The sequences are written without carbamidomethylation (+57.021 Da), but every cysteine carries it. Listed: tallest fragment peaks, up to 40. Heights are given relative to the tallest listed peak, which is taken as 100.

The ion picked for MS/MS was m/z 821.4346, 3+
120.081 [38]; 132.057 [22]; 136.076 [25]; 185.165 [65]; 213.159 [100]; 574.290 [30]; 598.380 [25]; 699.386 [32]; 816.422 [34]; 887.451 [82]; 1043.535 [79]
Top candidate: LVVSSYQAVSGSGLAGVAELAEQAR
Assignment confidence: 0.60
Precursor neutral mass: 2461.282 Da
Assigned peaks: imm. Y at 136.076 | a2 at 185.165 | b2 at 213.159 | y5 at 574.290 | y7 at 816.422 | y8 at 887.451 | y10 at 1043.535

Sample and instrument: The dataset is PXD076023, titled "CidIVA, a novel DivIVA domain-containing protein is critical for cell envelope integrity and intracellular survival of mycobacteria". Conditions of this sample: organism: Mycobacterium smegmatis; material: cell lysate immunoprecipitate; treatment: anti-FLAG pull-down; time: 12 h growth. Digest: trypsin. Mass spectrometer: orbitrap. Fragmentation method: HCD.